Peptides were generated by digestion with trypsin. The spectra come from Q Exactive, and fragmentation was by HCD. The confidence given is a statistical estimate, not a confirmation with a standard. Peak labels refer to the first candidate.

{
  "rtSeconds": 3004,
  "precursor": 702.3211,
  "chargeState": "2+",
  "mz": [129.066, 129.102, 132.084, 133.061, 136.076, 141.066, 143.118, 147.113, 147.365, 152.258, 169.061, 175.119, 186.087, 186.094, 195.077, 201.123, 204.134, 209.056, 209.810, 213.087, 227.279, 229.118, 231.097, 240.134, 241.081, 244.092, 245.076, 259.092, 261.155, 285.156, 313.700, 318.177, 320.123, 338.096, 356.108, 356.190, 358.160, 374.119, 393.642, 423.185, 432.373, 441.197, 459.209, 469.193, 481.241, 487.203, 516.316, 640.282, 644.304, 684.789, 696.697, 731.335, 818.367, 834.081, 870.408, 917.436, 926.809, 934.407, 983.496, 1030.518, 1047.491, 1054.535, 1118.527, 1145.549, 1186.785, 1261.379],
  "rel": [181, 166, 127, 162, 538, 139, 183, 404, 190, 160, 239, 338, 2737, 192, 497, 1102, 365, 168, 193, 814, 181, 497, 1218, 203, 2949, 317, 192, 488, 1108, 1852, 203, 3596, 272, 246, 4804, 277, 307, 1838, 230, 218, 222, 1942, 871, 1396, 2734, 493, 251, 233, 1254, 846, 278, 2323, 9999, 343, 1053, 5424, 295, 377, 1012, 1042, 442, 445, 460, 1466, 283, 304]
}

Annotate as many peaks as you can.
818.367 = y8 | 917.436 = y9 | 356.108 = b3-H2O | 318.177 = y4 | 241.081 = b2-H2O | 481.241 = y5 | 731.335 = y7 | 374.119 = b3 | 1145.549 = y11 | 469.193 = b4-H2O | 644.304 = y6 | 231.097 = a2 | 261.155 = y3 | 201.123 = int(DL-CO) | 1030.518 = y10 | 459.209 = a4 | 136.076 = imm. Y | 229.118 = int(DL) | 487.203 = b4 | 259.092 = b2 | 147.113 = y1 | 204.134 = y2 | 358.160 = int(EDL) | 245.076 = int(ED) | 129.102 = y1-H2O

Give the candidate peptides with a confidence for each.
1. EEDLVSSYYGGGK: confident, 99%
Probably mixed in: ANVALTSNYM(+15.99)FR [z=2] - 175.119 = y1 | 186.087 = b2 | 285.156 = b3 | 356.190 = b4 | 934.407 = y7 | 1047.491 = y8 | 1118.527 = y9